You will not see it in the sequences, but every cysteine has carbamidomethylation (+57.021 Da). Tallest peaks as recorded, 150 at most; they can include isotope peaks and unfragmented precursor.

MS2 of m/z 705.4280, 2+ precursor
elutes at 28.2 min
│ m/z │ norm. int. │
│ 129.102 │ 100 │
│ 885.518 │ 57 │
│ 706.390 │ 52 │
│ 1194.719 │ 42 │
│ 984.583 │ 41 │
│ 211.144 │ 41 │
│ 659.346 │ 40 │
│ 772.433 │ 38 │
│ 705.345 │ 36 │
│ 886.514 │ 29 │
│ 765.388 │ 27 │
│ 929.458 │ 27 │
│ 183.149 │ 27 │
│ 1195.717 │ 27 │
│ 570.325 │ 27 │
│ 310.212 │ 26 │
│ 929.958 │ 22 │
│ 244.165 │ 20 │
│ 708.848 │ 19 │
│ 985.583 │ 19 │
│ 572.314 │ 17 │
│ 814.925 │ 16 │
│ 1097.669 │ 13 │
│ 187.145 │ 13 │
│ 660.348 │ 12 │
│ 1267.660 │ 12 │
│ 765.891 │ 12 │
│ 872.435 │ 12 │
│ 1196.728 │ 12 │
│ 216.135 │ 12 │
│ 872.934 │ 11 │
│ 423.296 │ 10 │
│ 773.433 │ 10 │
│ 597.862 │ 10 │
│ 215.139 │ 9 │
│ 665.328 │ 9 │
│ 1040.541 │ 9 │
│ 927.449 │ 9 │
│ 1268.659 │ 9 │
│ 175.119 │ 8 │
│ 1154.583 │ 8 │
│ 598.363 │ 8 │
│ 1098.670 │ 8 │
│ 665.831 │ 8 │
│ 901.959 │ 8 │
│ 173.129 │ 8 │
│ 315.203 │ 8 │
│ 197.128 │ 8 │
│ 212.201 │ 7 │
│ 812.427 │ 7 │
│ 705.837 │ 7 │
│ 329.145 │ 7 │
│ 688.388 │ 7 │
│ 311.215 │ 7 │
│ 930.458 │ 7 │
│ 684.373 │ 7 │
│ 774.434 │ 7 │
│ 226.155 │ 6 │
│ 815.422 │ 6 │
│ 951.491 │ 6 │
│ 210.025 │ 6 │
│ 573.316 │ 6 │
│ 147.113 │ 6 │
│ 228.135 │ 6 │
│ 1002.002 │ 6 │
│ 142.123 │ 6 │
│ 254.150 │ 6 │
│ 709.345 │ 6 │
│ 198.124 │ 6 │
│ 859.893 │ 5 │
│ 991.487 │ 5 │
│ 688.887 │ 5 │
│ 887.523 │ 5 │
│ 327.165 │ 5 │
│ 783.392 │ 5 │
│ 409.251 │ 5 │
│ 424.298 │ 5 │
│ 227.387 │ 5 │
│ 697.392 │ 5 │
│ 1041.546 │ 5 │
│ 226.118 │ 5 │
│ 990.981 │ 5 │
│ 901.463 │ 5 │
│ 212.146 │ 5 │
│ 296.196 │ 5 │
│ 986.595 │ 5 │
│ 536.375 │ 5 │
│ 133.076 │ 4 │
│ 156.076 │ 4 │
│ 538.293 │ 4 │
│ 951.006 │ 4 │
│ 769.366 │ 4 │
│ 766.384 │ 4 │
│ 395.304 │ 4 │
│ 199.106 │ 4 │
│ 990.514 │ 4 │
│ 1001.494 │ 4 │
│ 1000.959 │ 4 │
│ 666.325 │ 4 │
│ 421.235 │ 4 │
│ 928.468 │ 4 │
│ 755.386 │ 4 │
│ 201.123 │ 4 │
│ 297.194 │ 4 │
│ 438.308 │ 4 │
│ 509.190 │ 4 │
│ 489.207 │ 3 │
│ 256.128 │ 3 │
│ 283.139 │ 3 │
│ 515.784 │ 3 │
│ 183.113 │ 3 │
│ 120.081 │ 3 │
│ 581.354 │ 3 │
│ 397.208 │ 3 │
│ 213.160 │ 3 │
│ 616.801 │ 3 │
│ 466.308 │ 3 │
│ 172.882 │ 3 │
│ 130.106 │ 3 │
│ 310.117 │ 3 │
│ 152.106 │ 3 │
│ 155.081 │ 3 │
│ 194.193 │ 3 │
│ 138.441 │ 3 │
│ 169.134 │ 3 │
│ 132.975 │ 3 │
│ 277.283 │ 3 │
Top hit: SKPLVLLSPQATR [98%]
Modifications: none; Molecular formula: C63H112N18O18; Calculated monoisotopic mass: 1408.8402 Da; Intensity explained: 35%; Species: Escherichia coli; Neutral mass: 1408.841 Da; Specificity: one end was not made by the enzyme; Stretches of unproven order: S1-K2, P9-T12
Peak annotations:
175.12,y1
198.12,b2-H2O
199.11,b2-NH3
216.14,b2
310.21,int(PLV)
311.22,int(PLV) 13C
423.30,int(PLVL)
424.30,int(PLVL) 13C
438.31,int(KPLV)
572.31,y5
573.32,y5 13C
597.86,y11++
598.36,y11++ 13C
659.35,y6
660.35,y6 13C
772.43,y7
773.43,y7 13C
774.43,y7 13C2
885.52,y8
886.51,y8 13C
887.52,y8 13C2
984.58,y9
985.58,y9 13C
1097.67,y10
1098.67,y10 13C
1194.72,y11
1195.72,y11 13C
1196.73,y11 13C2

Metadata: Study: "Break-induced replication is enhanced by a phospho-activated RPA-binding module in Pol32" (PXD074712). The study's record names Escherichia coli and Saccharomyces cerevisiae. Sample details: material: recombinant Trx-Pol32 RBM (aa 248-264) fusion protein expressed in E. coli; treatment: in vitro kinase reaction with TAP-tagged Cdc7. Enzyme used for proteolysis: trypsin. Acquired on Orbitrap Exploris 480 with HCD.